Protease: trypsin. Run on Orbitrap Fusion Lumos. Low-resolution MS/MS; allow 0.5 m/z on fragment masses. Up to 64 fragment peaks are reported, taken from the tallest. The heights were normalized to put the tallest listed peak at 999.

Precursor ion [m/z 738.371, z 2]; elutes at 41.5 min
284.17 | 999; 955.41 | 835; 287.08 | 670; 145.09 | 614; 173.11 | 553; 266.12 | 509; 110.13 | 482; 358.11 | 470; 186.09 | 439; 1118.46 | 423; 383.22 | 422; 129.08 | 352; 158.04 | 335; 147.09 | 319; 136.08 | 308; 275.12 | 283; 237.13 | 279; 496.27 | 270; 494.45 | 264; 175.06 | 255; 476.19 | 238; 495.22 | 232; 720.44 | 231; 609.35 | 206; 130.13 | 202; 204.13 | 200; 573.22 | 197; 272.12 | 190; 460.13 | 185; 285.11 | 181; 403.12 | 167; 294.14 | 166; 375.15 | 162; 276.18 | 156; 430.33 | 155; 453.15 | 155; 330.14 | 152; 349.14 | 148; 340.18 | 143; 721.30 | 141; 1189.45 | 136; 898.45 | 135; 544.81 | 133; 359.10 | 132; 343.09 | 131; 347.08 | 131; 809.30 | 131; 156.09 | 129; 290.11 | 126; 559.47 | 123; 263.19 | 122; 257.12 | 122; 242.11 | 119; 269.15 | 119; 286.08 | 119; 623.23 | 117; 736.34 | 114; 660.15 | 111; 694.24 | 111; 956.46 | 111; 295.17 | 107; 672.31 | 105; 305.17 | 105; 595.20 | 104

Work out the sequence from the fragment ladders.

Precursor: m/z 738.371; charge: 2+; neutral mass: 1474.727 Da.

y ladder, starting at 19.018 for water plus a proton, read from the C-terminus:
y1 147.09: +128.07 = K/Q
y2 284.17: +137.08 = H
y3 383.22: +99.05 = V
y4 496.27: +113.05 = L/I
y5 609.35: +113.08 = L/I
y7 898.45: +289.10 = perhaps C(+57.02) + E (order unknown)
y8 955.41: +56.96 = G
y9 1118.46: +163.05 = Y
y10 1189.45: +70.99 = A
End of the y ladder to MH+: 286.28 = a gap of unknown composition

From a start of one proton (1.007), the b ions read from the N-terminal end:
b2 173.11: +172.10 = perhaps A + T, or D + G (order unknown)
b3 287.08: +113.97 = N
b4 358.11: +71.03 = A

Result: <172.10>NAYG<289.10>LLVH(K/Q), incomplete where a mass is shown. L is written for L/I.

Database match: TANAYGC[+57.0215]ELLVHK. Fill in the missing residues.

TA weighs 172.085, for the gap of 172.10.
C[+57.0215]E weighs 289.073, for the gap of 289.10.
Total: 1474.724 Da calculated, 1474.727 Da from the precursor.

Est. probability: 0.99
Explained peaks:
* 284.17 = y2+
* 955.41 = y8+
* 287.08 = b3+
* 145.09 = a2+
* 173.11 = b2+
* 266.12 = y2-H2O+
* 110.13 = Imm-H
* 358.11 = b4+
* 1118.46 = y9+
* 383.22 = y3+
* 129.08 = y1-H2O+
* 147.09 = y1+
* 136.08 = Imm-Y
* 496.27 = y4+
* 720.44 = y6-H2O+
* 609.35 = y5+
* 330.14 = a4+
* 340.18 = b4-H2O+
* 721.30 = y6-H2O+ iso1
* 1189.45 = y10+
* 898.45 = y7+
* 359.10 = b4+ iso1
* 269.15 = b3-H2O+
* 956.46 = y8+ iso1
* 595.20 = y10++